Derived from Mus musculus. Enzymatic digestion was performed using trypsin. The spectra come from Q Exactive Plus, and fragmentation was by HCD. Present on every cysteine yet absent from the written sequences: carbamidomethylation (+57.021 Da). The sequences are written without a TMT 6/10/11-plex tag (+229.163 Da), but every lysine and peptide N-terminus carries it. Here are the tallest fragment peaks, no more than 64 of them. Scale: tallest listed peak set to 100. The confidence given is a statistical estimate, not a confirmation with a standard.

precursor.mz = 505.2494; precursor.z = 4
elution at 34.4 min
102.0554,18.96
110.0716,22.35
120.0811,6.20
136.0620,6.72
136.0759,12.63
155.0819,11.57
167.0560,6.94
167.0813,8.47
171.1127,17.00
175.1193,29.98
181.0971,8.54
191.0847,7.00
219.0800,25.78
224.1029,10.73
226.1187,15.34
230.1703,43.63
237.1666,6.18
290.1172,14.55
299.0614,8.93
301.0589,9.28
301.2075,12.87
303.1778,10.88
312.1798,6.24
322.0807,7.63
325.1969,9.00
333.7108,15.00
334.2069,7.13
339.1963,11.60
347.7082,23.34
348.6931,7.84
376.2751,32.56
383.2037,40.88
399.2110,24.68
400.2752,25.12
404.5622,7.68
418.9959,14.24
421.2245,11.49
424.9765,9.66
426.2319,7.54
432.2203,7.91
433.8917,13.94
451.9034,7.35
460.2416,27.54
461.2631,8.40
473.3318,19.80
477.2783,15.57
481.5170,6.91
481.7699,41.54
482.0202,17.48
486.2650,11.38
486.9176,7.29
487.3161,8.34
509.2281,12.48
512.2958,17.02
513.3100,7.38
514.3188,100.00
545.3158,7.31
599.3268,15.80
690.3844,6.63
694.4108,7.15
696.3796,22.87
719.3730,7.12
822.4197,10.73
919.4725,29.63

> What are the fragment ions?
y1 +R = 175.1193; y2 +H = 312.1798; y3 +S = 399.2110; y4 +L = 512.2958; y5 +S = 599.3268; y6 +P = 696.3796; y6++ = 348.6931; y9++ +PGS(ph) = 509.2281; b1 +A = 301.2075; b2 +V = 400.2752; b3 +N = 514.3188; y7-H3PO4++ = 383.2037; y8-H3PO4 = 822.4197; y9-H3PO4 = 919.4725; y9-H3PO4++ = 460.2416; b5-H2O = 694.4108; int(PG) = 155.0819; int(M(ox)A-CO) = 191.0847; int(M(ox)A) = 219.0800; int(APG) = 226.1187; int(M(ox)AA) = 290.1172; int(PGS(ph)) = 322.0807; Imm-H = 110.0716; cleaved tag = 230.1703

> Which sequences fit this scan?
AVNPTM(ox)AAPGS(ph)PSLSHR (prob. 0.99)

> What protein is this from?
Tensin-1 (Tns1, E9Q0S6), residues 1353 to 1369.